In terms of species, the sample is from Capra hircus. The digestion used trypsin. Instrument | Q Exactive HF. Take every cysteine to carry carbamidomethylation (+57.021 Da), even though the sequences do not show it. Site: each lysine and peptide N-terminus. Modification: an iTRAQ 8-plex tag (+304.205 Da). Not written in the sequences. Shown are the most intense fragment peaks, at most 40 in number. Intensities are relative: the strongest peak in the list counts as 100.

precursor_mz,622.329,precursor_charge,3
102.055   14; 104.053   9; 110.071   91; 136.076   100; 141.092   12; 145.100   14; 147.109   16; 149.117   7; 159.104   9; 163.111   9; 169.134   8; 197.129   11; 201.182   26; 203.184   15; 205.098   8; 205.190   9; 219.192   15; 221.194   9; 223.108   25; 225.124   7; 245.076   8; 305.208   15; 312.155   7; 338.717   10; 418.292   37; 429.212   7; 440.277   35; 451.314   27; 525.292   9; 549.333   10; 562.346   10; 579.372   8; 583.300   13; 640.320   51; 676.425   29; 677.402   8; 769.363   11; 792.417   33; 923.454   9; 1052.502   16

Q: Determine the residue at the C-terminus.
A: K = lysine.

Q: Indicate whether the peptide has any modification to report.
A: None.

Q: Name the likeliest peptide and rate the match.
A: LMQDMEHPQK
Match probability: 0.99
Lower-ranked matches: none found

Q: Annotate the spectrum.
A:
imm. E	102.055
imm. M	104.053
imm. H	110.071
cleaved tag	305.208
y3^2	338.717
b1	418.292
y1	451.314
b2	549.333
y2-NH3	562.346
y2	579.372
y3	676.425
b4	792.417
b5	923.454
b6	1052.502

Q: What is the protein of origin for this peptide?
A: Zyxin (ZYX, A0A452DTB5), residues 355 to 364; the same sequence is also encoded elsewhere (other genes: 3).

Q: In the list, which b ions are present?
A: b1, b2, b4, b5 and b6.